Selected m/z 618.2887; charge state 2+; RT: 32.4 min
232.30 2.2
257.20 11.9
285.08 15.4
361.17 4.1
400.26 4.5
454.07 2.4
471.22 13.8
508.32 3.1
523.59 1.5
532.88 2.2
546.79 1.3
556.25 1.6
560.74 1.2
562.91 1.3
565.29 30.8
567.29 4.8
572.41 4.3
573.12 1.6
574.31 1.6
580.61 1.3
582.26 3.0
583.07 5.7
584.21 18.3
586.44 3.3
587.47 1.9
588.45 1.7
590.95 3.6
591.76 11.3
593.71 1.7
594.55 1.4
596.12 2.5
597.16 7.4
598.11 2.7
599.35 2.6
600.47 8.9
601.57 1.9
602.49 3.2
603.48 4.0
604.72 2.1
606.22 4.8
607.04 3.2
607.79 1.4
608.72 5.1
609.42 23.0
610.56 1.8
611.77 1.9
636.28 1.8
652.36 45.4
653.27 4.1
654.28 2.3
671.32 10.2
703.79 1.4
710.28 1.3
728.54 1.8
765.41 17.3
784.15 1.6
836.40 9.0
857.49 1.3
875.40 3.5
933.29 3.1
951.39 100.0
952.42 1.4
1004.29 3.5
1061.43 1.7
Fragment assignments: y2 +GR (232.30), y3 +E (361.17), y4 +M(ox) (508.32), y5 +G (565.29), y6 +S (652.36), y7 +L (765.41), y8 +A (836.40), y9 +D (951.39), y10++ +I (532.88), b2 +(cam)-NI (285.08), b3 +D (400.26), b4 +A (471.22), b5 +L (584.21), b6 +S (671.32), b8 +GM(ox) (875.40), b9 +E (1004.29), y9-H2O (933.29), b4-NH3 (454.07), b5-NH3 (567.29), a2 (257.20), p-H2O++ (609.42), y9 M+1 (952.42)
Putative peptide: (cam)-NIDALSGM(ox)EGR - probable, 85%
PTMs: carbamidomethylation on the N-terminus and oxidation on M8
Chemical formula: C48H82N16O20S
Order not fixed by the main ion series: G10-R11

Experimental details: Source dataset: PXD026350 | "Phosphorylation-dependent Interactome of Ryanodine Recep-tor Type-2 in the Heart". The sample was obtained from Mus musculus. Sample conditions: material: heart ventricle lysate; treatment: no antibody (beads only). Proteins were digested with trypsin. These are CID spectra acquired on LTQ Orbitrap Discovery. Fragments were measured at unit resolution, so match them within 0.5 m/z.